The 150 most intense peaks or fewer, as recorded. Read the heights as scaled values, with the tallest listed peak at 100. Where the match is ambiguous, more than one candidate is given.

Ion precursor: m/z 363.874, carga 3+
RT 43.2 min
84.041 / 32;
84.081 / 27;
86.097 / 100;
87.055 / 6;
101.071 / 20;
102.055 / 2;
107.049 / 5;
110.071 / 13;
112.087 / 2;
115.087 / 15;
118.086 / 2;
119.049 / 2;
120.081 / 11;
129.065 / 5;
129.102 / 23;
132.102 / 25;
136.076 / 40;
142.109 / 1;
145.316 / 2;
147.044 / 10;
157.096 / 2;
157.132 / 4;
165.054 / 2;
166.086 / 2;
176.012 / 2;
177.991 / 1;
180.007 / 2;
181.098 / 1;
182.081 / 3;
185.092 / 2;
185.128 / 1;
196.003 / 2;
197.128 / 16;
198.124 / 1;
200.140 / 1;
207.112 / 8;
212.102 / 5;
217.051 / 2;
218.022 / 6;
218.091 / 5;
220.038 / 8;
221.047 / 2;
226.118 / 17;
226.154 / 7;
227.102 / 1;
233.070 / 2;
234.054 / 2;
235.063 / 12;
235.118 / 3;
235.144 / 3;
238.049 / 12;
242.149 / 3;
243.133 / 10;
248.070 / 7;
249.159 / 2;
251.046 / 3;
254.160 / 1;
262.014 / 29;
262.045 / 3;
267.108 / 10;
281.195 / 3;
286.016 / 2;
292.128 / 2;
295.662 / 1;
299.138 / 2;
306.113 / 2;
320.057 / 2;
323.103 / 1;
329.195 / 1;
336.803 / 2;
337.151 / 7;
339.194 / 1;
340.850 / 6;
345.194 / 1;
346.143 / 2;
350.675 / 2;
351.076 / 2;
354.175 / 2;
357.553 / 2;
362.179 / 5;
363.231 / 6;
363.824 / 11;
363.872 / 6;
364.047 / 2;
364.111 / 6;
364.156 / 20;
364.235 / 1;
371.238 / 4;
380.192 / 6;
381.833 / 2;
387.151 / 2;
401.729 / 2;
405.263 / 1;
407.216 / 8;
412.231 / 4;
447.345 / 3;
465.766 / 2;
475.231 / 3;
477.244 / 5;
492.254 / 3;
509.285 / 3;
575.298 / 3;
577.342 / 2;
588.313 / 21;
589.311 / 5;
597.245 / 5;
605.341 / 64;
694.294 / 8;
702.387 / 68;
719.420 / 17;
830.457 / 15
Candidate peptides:
  KPHEIPQQL (confidence 98%)
Formula: C49H80N14O14
Calculated mass: 1088.5978 Da
Backbone bonds with an ion: 6 of 8
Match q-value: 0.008
Observed mass: 1088.600 Da
Residues the ladder does not order: K1-P2, H3-E4
Ions assigned:
Imm-L/I	86.097
b6	702.387
b5	605.341
Imm-K-NH3	84.081
y1	132.102
b5-NH3	588.313
Imm-Q	101.071
b7	830.457
Imm-H	110.071
y2-NH3	243.133
b7-NH3^2+	407.216
b2	226.154
HEI internal	380.192
parent^3+	363.872
PHEI internal	477.244
HEI-H2O internal	362.179
b4	492.254
b4-NH3	475.231
y2-H2O	242.149
a5	577.342
PQQ internal	354.175
Imm-E	102.055

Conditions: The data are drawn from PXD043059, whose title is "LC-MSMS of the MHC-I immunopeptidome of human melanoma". The biological source of the sample is Homo sapiens. Conditions of this sample: extract: MHC class I immunoprecipitated peptides. Was there a digestion step? No, the peptides were measured without protease treatment. What were the spectra measured on? orbitrap.